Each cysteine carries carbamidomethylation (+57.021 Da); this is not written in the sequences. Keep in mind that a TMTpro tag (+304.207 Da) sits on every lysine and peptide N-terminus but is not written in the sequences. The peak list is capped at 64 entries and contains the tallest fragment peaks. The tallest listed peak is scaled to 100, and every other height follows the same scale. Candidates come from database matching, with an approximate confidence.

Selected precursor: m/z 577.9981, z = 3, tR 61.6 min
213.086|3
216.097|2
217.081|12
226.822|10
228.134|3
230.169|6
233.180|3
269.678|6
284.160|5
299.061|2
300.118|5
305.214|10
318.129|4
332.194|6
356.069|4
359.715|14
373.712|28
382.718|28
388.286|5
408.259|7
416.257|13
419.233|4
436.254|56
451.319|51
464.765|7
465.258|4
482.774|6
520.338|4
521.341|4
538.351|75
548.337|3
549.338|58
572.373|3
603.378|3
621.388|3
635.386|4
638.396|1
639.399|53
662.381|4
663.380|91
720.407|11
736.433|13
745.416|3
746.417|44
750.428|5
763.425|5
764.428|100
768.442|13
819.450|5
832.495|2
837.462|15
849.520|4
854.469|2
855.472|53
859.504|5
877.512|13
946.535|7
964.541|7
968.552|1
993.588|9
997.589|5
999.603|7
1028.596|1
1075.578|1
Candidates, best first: {"MINTISETSK": "near certain"}
PTMs: only the fixed ones | Elemental formula: C62[13C]14H132N14[15N]4O24S | Monoisotopic mass: 1730.9734 Da | Backbone bonds with an ion: 9 of 9 | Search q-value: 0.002
Fragment annotation:
213.086|3 unassigned
216.097|2 internal-NT
217.081|12 internal-SE
226.822|10 unassigned
228.134|3 internal-IN
230.169|6 unassigned
233.180|3 unassigned
269.678|6 y2(2+)
284.160|5 unassigned
299.061|2 unassigned
300.118|5 internal-SET-H2O
305.214|10 cleaved tag
318.129|4 internal-SET
332.194|6 unassigned
356.069|4 unassigned
359.715|14 unassigned
373.712|28 unassigned
382.718|28 unassigned
388.286|5 unassigned
408.259|7 a1
416.257|13 unassigned
419.233|4 y5-H2O(2+)
436.254|56 b1
451.319|51 y1
464.765|7 unassigned
465.258|4 unassigned
482.774|6 unassigned
520.338|4 y2-H2O
521.341|4 a2
538.351|75 y2
548.337|3 unassigned
549.338|58 b2
572.373|3 unassigned
603.378|3 unassigned
621.388|3 y3-H2O
635.386|4 a3
638.396|1 unassigned
639.399|53 y3
662.381|4 unassigned
663.380|91 b3
720.407|11 unassigned
736.433|13 a4
745.416|3 unassigned
746.417|44 b4-H2O
750.428|5 y4-H2O
763.425|5 unassigned
764.428|100 b4
768.442|13 y4
819.450|5 unassigned
832.495|2 unassigned
837.462|15 y5-H2O
849.520|4 a5
854.469|2 unassigned
855.472|53 y5
859.504|5 b5-H2O
877.512|13 b5
946.535|7 b6-H2O
964.541|7 b6
968.552|1 y6
993.588|9 unassigned
997.589|5 unassigned
999.603|7 unassigned
1028.596|1 unassigned
1075.578|1 b7-H2O

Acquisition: The peptides come from proteins digested with trypsin. The peptides were measured on Orbitrap Fusion Lumos.